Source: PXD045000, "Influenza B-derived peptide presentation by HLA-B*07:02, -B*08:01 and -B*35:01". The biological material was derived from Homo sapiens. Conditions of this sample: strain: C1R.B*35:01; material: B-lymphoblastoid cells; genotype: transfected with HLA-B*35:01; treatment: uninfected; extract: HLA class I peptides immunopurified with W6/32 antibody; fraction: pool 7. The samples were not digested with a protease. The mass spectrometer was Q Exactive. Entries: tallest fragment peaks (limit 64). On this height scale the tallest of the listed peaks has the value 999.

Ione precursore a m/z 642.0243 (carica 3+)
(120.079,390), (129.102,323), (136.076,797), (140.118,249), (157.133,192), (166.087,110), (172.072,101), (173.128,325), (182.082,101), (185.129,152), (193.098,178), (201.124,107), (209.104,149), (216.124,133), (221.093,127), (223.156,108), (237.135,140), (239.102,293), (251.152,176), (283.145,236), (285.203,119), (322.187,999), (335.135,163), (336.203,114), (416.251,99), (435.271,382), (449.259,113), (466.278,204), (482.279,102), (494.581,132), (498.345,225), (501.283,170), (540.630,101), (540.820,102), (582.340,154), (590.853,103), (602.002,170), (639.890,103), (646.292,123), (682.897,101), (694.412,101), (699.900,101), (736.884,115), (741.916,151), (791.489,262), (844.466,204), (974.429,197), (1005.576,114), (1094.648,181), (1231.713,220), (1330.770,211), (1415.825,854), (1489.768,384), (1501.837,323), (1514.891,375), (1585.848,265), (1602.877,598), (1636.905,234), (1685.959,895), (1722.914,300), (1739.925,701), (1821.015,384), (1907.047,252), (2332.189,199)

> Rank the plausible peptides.
IAHLFKQNKVVHVNGYG
ID confidence: 99%

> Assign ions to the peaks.
322.187 → b(3)
1685.959 → b(15)
1415.825 → b(12)
136.076 → immonium Y
1739.925 → y(15)
1602.877 → y(14)
120.079 → immonium F
435.271 → b(4)
1514.891 → b(13)
1722.914 → y(15)-NH3
239.102 → y(2)
1585.848 → y(14)-NH3
157.133 → a(2)
251.152 → internal HL
335.135 → internal NGY
582.340 → b(5)
185.129 → b(2)
209.104 → internal AH
237.135 → internal VH
221.093 → y(2)-H2O
646.292 → y(6)
736.884 → y(13)-NH3++
336.203 → internal VVH
223.156 → internal HL-CO
639.890 → b(11)++
540.820 → b(9)++
172.072 → internal NG
699.900 → b(12)-NH3++

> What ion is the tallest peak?
m/z 322.187, ion b(3), the first 3 residues (IAH), charge 1+.